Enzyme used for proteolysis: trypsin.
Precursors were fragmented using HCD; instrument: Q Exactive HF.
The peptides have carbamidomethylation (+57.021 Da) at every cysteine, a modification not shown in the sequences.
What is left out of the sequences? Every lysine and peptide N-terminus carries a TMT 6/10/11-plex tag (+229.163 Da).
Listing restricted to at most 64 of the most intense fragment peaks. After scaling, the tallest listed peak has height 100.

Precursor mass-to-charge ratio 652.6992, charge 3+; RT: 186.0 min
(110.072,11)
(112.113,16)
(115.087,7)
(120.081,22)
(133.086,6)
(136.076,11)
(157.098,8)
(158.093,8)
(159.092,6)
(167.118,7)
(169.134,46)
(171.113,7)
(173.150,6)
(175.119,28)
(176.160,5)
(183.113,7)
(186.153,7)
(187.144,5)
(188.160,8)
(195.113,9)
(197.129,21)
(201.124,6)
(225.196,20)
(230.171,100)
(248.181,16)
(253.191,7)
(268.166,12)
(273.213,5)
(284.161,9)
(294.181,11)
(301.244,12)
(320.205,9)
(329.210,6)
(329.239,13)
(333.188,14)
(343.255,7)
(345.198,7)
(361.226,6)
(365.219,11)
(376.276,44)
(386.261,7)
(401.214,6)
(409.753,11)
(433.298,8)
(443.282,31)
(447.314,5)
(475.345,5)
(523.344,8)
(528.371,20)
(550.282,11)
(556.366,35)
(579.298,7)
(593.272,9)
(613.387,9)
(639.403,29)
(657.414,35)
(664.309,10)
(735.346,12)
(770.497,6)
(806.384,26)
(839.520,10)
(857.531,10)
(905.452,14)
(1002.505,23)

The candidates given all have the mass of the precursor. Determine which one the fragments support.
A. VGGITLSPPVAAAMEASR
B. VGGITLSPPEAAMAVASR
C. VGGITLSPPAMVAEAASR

Answer: A
Matched ions (b and y): 16 for A, 12 for B and 12 for C.

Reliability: 99%
Fragment matches: y1-NH3 at 158.093, y1 at 175.119, tag ion at 230.171, internal-PVA at 268.166, internal-PPV at 294.181, a1 at 301.244, b1 at 329.239, y3 at 333.188, internal-PPVA at 365.219, b2 at 386.261, b3 at 443.282, a4 at 528.371, y11²⁺ at 550.282, b4 at 556.366, y5 at 593.272, b5-H2O at 639.403, b5 at 657.414, y6 at 664.309, y7 at 735.346, b6 at 770.497, y8 at 806.384, b7-H2O at 839.520, b7 at 857.531, y9 at 905.452, y10 at 1002.505